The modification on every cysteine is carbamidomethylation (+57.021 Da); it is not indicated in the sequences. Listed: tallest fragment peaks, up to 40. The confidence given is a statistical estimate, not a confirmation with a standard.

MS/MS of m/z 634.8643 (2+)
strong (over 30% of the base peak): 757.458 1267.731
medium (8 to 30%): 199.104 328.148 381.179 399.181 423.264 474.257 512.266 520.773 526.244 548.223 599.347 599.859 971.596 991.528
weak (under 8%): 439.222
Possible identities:
#1 APETLAGLIEVR	fairly high, 90%
Error: +0.4 ppm; Share of listed intensity explained: 34%; Organism: Caulobacter vibrioides; Observed mass: 1267.714 Da; Residues the ladder does not order: P2-E3, A6-R12
Peak identities: y7 at 757.458; b4 at 399.181; y11²⁺ at 599.347; b5 at 512.266; y9 at 971.596; internal PET at 328.148; b4-H2O at 381.179

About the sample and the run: organism=Caulobacter vibrioides NA1000. Conditions of this sample: strain: NA1000; medium: PYE. The proteins had been digested by trypsin. Data acquired on timsTOF Pro.